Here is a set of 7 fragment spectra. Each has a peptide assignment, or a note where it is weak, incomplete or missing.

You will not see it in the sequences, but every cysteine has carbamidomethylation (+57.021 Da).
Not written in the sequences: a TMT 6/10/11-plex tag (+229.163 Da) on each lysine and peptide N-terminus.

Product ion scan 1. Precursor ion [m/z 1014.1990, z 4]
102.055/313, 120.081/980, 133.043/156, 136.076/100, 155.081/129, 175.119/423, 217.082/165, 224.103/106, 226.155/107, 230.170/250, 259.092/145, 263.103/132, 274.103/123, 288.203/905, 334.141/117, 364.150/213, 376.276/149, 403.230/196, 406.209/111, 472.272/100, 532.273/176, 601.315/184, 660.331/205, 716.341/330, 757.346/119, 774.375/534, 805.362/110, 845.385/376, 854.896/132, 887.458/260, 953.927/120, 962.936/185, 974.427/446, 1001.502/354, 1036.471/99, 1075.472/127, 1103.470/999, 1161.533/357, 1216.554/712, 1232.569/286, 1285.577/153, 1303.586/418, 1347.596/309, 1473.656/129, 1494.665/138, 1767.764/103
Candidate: NQEDEEEISTS[Phospho]PGVSEFVSDAFDACNLNQEDLR (prob. 0.75); or NQEDEEEISTSPGVS[Phospho]EFVSDAFDACNLNQEDLR (prob. 0.10)
What each peak is under the best match: b7 (1103.47), F immonium (120.08), y2 (288.20), b8 (1216.55), y6 (774.38), b6 (974.43), y1 (175.12), b9 (1303.59), b5 (845.39), y9 (1161.53), y8 (1001.50), b4 (716.34), E immonium (102.06), y11 (1347.60), y10 (1232.57), y7 (887.46), cleaved tag (230.17), int SEF (364.15), y5 (660.33), y3 (403.23), b3 (601.32), y4 (532.27), int SE (217.08), C(cam) immonium (133.04), b9-H2O (1285.58), int EE (259.09), y12 (1494.67), int FD (263.10), int PG (155.08), b11-H3PO4 (1473.66), a7 (1075.47), int SDA (274.10), y6-NH3 (757.35), int DAF (334.14), y15 (1767.76), b2 (472.27)

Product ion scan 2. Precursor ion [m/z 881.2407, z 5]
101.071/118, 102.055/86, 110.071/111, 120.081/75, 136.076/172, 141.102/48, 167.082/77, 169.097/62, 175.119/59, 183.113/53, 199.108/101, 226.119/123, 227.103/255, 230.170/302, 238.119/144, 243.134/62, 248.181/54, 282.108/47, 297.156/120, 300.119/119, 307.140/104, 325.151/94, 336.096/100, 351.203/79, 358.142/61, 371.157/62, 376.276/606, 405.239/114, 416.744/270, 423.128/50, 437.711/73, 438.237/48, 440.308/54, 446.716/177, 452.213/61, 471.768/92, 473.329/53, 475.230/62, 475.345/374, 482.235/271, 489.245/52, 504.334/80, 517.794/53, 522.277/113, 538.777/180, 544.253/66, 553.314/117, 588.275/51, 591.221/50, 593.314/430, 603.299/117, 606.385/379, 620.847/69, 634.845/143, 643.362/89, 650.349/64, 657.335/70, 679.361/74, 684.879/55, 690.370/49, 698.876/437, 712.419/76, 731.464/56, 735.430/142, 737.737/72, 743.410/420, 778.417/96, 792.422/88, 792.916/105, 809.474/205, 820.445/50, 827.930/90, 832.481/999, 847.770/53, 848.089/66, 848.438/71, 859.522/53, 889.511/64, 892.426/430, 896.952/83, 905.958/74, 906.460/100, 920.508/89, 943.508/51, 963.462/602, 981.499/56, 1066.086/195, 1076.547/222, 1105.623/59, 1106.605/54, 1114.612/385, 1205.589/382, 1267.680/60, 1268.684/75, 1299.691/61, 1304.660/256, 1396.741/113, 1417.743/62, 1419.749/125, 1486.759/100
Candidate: YEAPSDAIEVIS[Phospho]PASS[Phospho]PAPPQEKPQAYQPEMVK (prob. 0.75); or YEAPSDAIEVIS[Phospho]PAS[Phospho]SPAPPQEKPQAYQPEMVK (prob. 0.15); or YEAPSDAIEVISPAS[Phospho]S[Phospho]PAPPQEKPQAYQPEMVK (prob. 0.05)
What each peak is under the best match: y5 (832.48), y1 (376.28), b7 (963.46), b6 (892.43), b3 (593.31), y15+++ (743.41), y15++ (1114.61), b9 (1205.59), y3 (606.39), y2 (475.35), cleaved tag (230.17), y5++ (416.74), b10 (1304.66), int PE (227.10), b8 (1076.55), int PPQEK (809.47), y14++ (1066.09), Y immonium (136.08), y4 (735.43), y10 (1419.75), int PQ (226.12), int PQA (297.16), int PSD (300.12), Q immonium (101.07), b2 (522.28), int PE-CO (199.11), b12-H3PO4 (1486.76), int S[Phospho]PA (336.10), y6-H2O++ (471.77), E immonium (102.06), int PQEK (712.42), int IE (243.13), b11 (1417.74), int APSD (371.16), int AP (169.10), int PPQE (452.21), int PEM (358.14), int PQAYQ (588.28), y6-NH3 (943.51), int S[Phospho]PAS (423.13), int PASS[Phospho]PA (591.22), b4 (690.37), int AP-CO (141.10), int PSD-H2O (282.11)

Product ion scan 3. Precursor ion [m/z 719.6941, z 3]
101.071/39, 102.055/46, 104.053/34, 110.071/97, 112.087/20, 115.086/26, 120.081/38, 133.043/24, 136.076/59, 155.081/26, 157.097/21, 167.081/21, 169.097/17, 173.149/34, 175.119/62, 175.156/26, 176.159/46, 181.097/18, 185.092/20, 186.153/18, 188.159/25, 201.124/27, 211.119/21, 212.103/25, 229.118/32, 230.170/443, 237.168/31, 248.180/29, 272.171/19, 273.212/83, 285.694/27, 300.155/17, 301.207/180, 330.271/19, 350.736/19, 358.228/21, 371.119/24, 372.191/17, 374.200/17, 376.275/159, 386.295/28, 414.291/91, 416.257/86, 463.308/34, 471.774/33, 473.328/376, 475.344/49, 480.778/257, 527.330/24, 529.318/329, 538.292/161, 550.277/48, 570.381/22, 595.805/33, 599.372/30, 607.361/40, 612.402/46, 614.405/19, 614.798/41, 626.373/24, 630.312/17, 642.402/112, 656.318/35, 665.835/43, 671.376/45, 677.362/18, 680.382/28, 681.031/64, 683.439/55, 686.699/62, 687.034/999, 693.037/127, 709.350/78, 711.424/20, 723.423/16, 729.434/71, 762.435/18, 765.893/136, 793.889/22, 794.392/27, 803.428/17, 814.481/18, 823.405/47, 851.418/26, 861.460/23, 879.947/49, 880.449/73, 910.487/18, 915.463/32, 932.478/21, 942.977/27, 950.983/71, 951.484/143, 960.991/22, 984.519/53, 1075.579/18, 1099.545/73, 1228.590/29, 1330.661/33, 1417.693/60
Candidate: ALDISAS[Phospho]DDEMARPK (prob. 0.99)
What each peak is: precursor-H3PO4+++ (687.03), cleaved tag (230.17), y2 (473.33), b3 (529.32), y6++ (480.78), b1 (301.21), y7++ (538.29), y1 (376.28), y12-H3PO4++ (765.89), b4 (642.40), b2 (414.29), y5++ (416.26), a1 (273.21), y11-H3PO4++ (709.35), b9-H3PO4 (1099.55), y14-H3PO4++ isotope (880.45), b5 (729.43), y11-H3PO4 (1417.69), y4-NH3 (683.44), b8-H3PO4 (984.52), y14-H3PO4++ (879.95), y13-H3PO4++ (823.41), y3-NH3 (612.40), E immonium (102.06), y10-H3PO4++ (665.84), M immonium (104.05), y6-H2O++ (471.77), y10-H3PO4 (1330.66), y8++ (595.81), int LD (229.12), y2++ (237.17), b10-H3PO4 (1228.59), a2 (386.30), b13-H3PO4++ isotope (794.39), int IS (201.12), b13-H3PO4++ (793.89), b5-H2O (711.42), R-NH3 immonium (112.09), a4 (614.41), y4++ (350.74), y7 (1075.58), y5-NH3 (814.48), y9-H3PO4++ (630.31)

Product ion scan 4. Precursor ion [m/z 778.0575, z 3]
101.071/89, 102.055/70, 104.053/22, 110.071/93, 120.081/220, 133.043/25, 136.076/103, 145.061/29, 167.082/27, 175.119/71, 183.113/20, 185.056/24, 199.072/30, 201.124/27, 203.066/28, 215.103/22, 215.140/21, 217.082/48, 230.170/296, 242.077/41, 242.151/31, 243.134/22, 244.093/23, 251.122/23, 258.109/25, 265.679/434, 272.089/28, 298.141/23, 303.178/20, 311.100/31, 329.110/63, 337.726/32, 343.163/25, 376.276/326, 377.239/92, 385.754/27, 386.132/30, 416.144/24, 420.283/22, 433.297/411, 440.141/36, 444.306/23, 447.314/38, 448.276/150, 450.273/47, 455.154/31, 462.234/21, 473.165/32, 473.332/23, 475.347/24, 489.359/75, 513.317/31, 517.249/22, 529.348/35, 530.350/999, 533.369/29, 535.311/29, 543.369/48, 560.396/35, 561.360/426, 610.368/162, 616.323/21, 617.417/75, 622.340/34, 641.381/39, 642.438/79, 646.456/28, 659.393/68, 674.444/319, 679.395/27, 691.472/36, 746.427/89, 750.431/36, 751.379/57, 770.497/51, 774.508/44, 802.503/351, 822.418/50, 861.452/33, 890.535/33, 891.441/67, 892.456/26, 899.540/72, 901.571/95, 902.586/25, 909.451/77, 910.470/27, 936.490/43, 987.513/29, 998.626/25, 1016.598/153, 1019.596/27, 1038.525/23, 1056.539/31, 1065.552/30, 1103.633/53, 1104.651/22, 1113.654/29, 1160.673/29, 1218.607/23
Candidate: FALLQVDSGS[Phospho]GSDSEPGK (prob. 0.50); or FALLQVDSGSGS[Phospho]DSEPGK (prob. 0.45)
What each peak is under the best match: y3 (530.35), y3++ (265.68), b3 (561.36), y2 (433.30), b5 (802.50), y1 (376.28), b4 (674.44), cleaved tag (230.17), F immonium (120.08), b7 (1016.60), b2 (448.28), b6 (901.57), b1 (377.24), y5 (746.43), Q immonium (101.07), E immonium (102.06), y4 (659.39), b8 (1103.63), int SE (217.08), a5 (774.51), y4-H2O (641.38), y6 (861.45), int LQ (242.15), int SE-H2O (199.07), a3 (533.37), int SG (145.06), int DS (203.07), int QVD (343.16), int DS-H2O (185.06), int VD (215.10), a2 (420.28)

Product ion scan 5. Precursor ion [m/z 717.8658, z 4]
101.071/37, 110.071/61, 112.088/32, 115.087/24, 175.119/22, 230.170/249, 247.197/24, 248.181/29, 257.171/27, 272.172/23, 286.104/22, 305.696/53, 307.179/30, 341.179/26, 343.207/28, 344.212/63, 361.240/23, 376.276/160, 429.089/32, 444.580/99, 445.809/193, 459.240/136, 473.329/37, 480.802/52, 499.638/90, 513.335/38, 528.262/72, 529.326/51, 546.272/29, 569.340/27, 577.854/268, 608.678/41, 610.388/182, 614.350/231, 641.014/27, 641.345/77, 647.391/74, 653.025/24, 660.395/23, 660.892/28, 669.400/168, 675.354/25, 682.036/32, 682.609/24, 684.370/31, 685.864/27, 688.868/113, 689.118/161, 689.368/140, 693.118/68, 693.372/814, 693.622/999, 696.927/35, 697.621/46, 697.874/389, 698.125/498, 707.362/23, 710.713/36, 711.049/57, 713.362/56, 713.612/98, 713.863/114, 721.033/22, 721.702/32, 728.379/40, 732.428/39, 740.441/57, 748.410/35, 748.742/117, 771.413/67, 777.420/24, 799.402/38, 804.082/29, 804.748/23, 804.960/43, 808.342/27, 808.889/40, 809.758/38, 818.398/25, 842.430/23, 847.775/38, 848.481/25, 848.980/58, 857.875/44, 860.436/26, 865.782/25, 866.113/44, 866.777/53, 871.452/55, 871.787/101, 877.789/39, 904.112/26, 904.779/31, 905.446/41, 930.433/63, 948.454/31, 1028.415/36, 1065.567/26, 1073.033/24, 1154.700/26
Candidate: NDS[Phospho]LSSDQSESVRPPPPRPHK (prob. 0.65); or NDSLS[Phospho]SDQSESVRPPPPRPHK (prob. 0.15); or NDSLSS[Phospho]DQSESVRPPPPRPHK (prob. 0.10)
What each peak is under the best match: precursor-H3PO4++++ isotope (693.62), precursor-H3PO4++++ (693.37), y8++ (577.85), cleaved tag (230.17), y14+++ (614.35), y3 (610.39), y1 (376.28), b2 (459.24), precursor-NH3++++ isotope (713.86), precursor-NH3++++ (713.61), y11+++ (499.64), b4-H3PO4 (641.35), y9-NH3++ (647.39), b3-H3PO4 (528.26), b7-H3PO4 (930.43), b1 (344.21), H immonium (110.07), y11-NH3++ (740.44), y17+++ isotope (711.05), precursor-H2O++++ (713.36), y3++ (305.70), y6++ (480.80), y7++ (529.33), b13++ (857.88), y12-NH3++ (804.96), b13-H3PO4++ (808.89), b5-H3PO4 (728.38), y2 (513.34), Q immonium (101.07), b7 (1028.42), y17+++ (710.71), y18+++ (748.41), y10-NH3++ (696.93), R-NH3 immonium (112.09), y19+++ (804.08), int SVR (343.21), b5-H2O (808.34), y8-NH3++ (569.34), y2++ (257.17), y8 (1154.70), y17++ (1065.57), y13-NH3++ (848.48)

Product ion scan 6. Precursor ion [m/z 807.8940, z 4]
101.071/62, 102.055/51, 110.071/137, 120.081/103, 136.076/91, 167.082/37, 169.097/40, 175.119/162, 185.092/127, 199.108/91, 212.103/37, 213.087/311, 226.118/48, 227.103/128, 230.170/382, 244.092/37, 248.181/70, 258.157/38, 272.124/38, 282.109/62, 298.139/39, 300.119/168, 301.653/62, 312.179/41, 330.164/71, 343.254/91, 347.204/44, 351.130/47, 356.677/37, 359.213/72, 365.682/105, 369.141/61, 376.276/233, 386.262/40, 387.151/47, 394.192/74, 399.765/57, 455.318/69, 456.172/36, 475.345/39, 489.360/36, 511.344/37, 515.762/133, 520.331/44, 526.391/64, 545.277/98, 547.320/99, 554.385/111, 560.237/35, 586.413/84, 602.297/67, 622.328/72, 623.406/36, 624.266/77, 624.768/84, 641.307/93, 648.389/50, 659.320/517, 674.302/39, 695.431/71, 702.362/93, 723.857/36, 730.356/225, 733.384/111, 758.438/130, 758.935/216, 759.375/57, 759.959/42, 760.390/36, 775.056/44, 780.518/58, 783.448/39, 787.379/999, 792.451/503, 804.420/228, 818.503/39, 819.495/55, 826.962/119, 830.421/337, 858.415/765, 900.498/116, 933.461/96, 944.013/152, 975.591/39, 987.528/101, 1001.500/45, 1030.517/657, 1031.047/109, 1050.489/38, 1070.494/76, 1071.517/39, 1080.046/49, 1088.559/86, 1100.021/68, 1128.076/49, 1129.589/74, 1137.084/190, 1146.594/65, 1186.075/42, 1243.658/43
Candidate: EGEGGAGAPDSSSFS[Phospho]PKVPEAGESLATR (prob. 0.98)
What each peak is: b7 (787.38), b8 (858.42), y10 (1030.52), b5 (659.32), y13++ (792.45), cleaved tag (230.17), a8 (830.42), int PD (213.09), y8 (804.42), b6 (730.36), y20-H3PO4++ (1137.08), int PDS (300.12), y1 (175.12), y16-H3PO4++ (944.01), y10++ (515.76), int PE (227.10), int PD-CO (185.09), y14-H3PO4++ (826.96), y15-H3PO4++ (900.50), int PKV (554.39), y7 (733.38), y18-H3PO4++ (1031.05), F immonium (120.08), y17-H3PO4++ (987.53), y5 (547.32), b3 (545.28), y9 (933.46), b5-H2O (641.31), a6 (702.36), int PE-CO (199.11), y19-H3PO4++ (1088.56), b10 (1070.49), y11 (1129.59), b1 (359.21), int ESL (330.16), int PK (455.32), b18++ (1100.02), b4 (602.30), int PDS-H2O (282.11), E immonium (102.06), int GAP (226.12), int PDSS (387.15), b17-H3PO4++ (1001.50), y3 (347.20), y20++ (1186.08), int AP (169.10), y18-NH3++ (1071.52), int PEA (298.14), y13-H2O++ (783.45), y2-H2O (258.16), b17++ (1050.49), int GEG (244.09)

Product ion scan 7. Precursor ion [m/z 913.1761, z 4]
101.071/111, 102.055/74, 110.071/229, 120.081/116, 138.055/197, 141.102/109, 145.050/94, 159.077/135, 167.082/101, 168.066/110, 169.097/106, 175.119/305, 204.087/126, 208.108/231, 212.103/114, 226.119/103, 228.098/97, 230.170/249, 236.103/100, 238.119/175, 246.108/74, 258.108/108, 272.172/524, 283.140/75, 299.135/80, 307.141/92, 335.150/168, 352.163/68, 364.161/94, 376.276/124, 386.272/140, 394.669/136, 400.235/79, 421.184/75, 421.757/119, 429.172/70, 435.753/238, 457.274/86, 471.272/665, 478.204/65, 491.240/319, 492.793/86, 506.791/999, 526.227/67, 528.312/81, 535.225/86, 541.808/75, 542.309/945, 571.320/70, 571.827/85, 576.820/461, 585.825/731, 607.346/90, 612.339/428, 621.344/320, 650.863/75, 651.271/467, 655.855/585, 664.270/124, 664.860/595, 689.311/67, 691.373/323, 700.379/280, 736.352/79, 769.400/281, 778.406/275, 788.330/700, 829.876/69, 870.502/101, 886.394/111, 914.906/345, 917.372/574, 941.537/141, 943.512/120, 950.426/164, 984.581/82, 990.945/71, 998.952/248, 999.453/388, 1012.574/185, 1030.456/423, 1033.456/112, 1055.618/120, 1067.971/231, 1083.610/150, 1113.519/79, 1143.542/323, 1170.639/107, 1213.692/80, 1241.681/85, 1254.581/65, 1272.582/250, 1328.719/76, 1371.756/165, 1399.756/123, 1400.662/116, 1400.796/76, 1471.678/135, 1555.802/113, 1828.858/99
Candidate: RPAASSAAAASASASS[Phospho]PAGGGGEAQELLEHCGVCR (prob. 0.95); or RPAASSAAAASASAS[Phospho]SPAGGGGEAQELLEHCGVCR (prob. 0.05)
What each peak is under the best match: b9++ (506.79), b10++ (542.31), b11++ (585.83), y6 (788.33), b8++ (471.27), b13++ (664.86), b13-H2O++ (655.86), y7 (917.37), y5 (651.27), b11-H2O++ (576.82), b12-H2O++ (612.34), y8 (1030.46), y19++ isotope (999.45), y17++ (914.91), b14-H2O++ (691.37), y9 (1143.54), b12++ (621.34), y4 (491.24), y1 (175.12), b14++ (700.38), b16-H3PO4++ (778.41), y10 (1272.58), cleaved tag (230.17), y19++ (998.95), b7++ (435.75), H immonium (110.07), b9 (1012.57), y2 (335.15), a14 (1371.76), y18++ (950.43), b10 (1083.61), b8 (941.54), b1 (386.27), y6++ (394.67), int AS (159.08), y12 (1471.68), b14 (1399.76), a10 (1055.62), b16-H3PO4 (1555.80), y20-H3PO4++ (1033.46), Q immonium (101.07), y16++ (886.39), int PA-CO (141.10), int QE (258.11), b11 (1170.64), int PA (169.10), int PAG (226.12), b7 (870.50), int ASS-H2O (228.10), b12 (1241.68), a9 (984.58), a12 (1213.69), b6++ (400.24), b13 (1328.72), int PAGG (283.14), int ASS (246.11), E immonium (102.06), y10-H2O (1254.58)

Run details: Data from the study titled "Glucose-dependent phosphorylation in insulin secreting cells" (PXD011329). This one is from Rattus norvegicus. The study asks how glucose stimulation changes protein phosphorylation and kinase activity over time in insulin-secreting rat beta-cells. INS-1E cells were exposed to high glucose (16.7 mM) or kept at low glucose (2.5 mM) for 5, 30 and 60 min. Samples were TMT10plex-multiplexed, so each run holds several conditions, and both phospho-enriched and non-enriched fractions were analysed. Proteins were proteolysed with trypsin. Run on LTQ Orbitrap Elite.